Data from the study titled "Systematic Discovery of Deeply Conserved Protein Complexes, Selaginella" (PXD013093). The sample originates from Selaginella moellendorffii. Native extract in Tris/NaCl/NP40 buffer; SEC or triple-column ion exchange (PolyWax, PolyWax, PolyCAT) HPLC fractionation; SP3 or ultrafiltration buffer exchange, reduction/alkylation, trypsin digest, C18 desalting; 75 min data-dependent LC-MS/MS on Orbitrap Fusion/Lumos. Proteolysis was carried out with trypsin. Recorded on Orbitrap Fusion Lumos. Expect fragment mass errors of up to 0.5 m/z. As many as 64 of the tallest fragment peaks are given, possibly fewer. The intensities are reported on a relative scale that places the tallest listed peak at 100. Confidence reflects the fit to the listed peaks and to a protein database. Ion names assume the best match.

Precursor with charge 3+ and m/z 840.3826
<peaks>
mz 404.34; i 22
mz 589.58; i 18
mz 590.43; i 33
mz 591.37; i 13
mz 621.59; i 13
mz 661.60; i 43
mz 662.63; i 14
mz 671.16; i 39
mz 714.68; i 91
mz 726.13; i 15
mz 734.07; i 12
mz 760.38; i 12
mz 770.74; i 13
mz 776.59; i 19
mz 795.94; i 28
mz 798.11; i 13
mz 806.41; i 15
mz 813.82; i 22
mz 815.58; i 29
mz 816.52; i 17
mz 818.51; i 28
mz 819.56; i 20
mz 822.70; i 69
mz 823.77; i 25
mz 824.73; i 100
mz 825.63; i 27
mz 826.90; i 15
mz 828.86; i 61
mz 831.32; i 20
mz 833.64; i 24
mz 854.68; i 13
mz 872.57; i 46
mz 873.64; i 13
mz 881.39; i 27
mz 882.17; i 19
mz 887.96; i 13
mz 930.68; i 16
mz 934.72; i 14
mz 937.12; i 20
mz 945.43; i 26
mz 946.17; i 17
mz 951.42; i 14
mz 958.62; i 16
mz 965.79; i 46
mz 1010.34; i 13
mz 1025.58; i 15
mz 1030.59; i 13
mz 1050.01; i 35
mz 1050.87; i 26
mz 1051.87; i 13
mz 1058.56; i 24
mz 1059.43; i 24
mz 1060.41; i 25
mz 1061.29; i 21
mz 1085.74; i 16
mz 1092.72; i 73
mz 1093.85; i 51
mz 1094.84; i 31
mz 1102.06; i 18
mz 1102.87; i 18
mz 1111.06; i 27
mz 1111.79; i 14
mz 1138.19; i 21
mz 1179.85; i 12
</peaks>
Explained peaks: y_4 (404.34) | y_5 +W (590.43) | y_6 +A (661.60) | y_7 +D (776.59) | y_8 +G (833.64) | y_9 +T (934.72) | y_11^2 +QD (589.58) | y_12^2 +Y (671.16) | y_13^2 +S (714.68) | y_14^2 +Y (795.94) | y_15^2 +G (824.73) | y_16^2 +L (881.39) | y_19^2 +TEQ (1060.41) | b_10 (1092.72) | b_18^2 (965.79) | b_19^2 +W (1058.56) | y_8-18 or y_15-18^2 (815.58) | b_8 or b_16^2 (872.57) | y_5 iso1 (591.37) | y_6 iso1 (662.63) | b_10 iso1 (1093.85)
Sequence: DALTTEQLGYSYQDTGDAWASAR
Estimated probability: 0.99
Modifications: none
Molecular formula: C108H159N29O41
Error: +0.5 ppm
Intensity explained: 47%
Species: Selaginella moellendorffii
Precursor neutral mass: 2518.126 Da